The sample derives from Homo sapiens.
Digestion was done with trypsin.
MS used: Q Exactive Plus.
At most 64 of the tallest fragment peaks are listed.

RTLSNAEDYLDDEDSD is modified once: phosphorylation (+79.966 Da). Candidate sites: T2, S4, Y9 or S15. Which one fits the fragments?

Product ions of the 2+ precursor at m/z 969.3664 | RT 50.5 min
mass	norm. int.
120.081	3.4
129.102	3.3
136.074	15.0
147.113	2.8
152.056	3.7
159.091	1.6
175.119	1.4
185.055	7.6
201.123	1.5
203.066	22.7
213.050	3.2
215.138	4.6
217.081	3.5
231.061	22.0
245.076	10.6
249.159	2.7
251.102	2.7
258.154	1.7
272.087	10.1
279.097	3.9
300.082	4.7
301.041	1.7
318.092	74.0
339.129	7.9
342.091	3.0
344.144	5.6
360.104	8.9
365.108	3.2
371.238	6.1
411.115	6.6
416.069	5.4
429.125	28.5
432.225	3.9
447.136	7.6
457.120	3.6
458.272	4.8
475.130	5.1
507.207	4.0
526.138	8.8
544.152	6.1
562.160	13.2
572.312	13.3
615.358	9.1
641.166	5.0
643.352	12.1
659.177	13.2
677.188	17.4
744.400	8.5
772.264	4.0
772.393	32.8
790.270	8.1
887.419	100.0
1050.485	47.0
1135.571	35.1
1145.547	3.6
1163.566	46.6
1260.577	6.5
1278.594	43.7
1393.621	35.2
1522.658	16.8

The signal assigned to b9+ at 1050.485, b10+ at 1163.566 and b11+ at 1278.594 is compatible with S15 and not with Y9. The observation of b8+ at 887.419, b9+ at 1050.485 and b10+ at 1163.566 is consistent with S15 and inconsistent with S4. The signal assigned to b8+ at 887.419, b9+ at 1050.485 and b10+ at 1163.566 is compatible with S15 and not with T2. With the modification at S15, the peptide reads RTLSNAEDYLDDEDS[+79.9663]D.

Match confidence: 99%
Fragment ions: {"b8+": 887.419, "y3-H3PO4+": 318.092, "b9+": 1050.485, "b10+": 1163.566, "b11+": 1278.594, "b12+": 1393.621, "a10+": 1135.571, "b7+": 772.393, "y2-H3PO4+": 203.066, "int DD": 231.061, "y6-H3PO4+": 677.188, "b13+": 1522.658, "imm Y": 136.074, "b5+": 572.312, "y5-H3PO4+": 562.160, "b6+": 643.352, "int ED": 245.076, "a6+": 615.358, "int DDE": 360.104, "a7+": 744.400, "y7-H3PO4+": 790.270, "y4-H3PO4+": 447.136, "b11-H2O+": 1260.577, "b3+": 371.238, "int LDD": 344.144, "y3+": 416.069, "int DDED": 475.130, "b4+": 458.272, "int TL": 215.138, "int DYLD": 507.207, "int DY": 279.097, "b10-H2O+": 1145.547, "int ED-CO": 217.081, "int DDE-H2O": 342.091, "int DY-CO": 251.102, "b2+": 258.154, "y2+": 301.041, "int LS": 201.123}